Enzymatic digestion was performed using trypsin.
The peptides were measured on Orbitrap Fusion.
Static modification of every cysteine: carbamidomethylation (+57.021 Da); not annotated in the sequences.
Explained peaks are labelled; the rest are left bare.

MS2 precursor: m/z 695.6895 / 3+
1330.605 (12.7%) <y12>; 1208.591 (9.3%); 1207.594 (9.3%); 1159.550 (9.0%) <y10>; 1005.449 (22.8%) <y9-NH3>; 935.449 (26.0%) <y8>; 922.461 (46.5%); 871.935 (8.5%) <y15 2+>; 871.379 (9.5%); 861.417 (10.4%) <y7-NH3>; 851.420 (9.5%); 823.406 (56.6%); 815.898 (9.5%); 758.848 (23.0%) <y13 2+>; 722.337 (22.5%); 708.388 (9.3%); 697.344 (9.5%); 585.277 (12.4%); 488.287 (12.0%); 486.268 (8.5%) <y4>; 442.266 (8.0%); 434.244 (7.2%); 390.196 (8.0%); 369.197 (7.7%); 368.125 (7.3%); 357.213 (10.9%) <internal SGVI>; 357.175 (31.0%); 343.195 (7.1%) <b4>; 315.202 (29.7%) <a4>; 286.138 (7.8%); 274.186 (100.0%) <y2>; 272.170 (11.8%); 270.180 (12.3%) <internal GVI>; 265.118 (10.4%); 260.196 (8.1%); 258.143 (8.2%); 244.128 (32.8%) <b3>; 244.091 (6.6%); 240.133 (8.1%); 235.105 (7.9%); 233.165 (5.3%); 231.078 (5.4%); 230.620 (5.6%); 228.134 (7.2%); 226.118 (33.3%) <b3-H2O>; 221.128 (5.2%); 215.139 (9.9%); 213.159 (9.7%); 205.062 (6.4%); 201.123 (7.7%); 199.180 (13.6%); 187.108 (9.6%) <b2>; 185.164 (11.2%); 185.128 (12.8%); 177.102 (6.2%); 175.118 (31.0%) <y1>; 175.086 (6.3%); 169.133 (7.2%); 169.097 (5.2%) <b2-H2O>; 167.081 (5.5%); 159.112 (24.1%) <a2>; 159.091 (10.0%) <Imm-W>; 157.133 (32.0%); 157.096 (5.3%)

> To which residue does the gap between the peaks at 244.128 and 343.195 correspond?
Peak-to-peak difference 99.067; matches valine (V), residue mass 99.068.

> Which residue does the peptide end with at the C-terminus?
R, arginine.

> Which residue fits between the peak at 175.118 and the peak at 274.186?
Gap: 99.068 | Match: valine (V) | Residue mass: 99.068

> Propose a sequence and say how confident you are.
#1 VSGVIIWGNHSGTQYPDVR (0.99)

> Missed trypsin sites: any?
None present.

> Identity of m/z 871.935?
That peak, m/z 871.935, is y15 2+: the last 15 residues (IIWGNHSGTQYPDVR), charge 2+.

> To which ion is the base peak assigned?
At m/z 274.186: y2, corresponding to the last 2 residues (VR), charge 1+.

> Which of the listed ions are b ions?
b2, b3 and b4.